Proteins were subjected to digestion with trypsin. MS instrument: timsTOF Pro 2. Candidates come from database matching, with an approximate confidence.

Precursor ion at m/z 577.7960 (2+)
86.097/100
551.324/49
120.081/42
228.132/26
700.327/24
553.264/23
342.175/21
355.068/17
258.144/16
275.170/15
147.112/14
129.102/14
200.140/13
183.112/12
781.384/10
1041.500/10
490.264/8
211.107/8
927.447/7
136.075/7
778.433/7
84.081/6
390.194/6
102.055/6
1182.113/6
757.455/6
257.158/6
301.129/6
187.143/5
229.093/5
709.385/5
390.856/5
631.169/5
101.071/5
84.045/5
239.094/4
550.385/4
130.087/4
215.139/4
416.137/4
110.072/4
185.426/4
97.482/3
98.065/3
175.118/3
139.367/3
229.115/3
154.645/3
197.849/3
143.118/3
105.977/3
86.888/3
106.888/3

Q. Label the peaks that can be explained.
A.
y1 +K: 147.112
y2 +Q: 275.170
y3 +D: 390.194
y4 +Y: 553.264
y5 +F: 700.327
y7 +NL: 927.447
y8 +N: 1041.500
b2 +IN: 228.132
b3 +N: 342.175
y1-H2O: 129.102
y1-NH3: 130.087
y2-H2O: 257.158
y2-NH3: 258.144
b2-NH3: 211.107
a2: 200.140
NN internal: 229.093
immonium Q-NH3: 84.045
immonium K-NH3: 84.081
immonium L/I: 86.097
immonium Q: 101.071
immonium F: 120.081
immonium Y: 136.075

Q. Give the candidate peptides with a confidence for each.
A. INNLFYDQK
Certainty: very high, 99%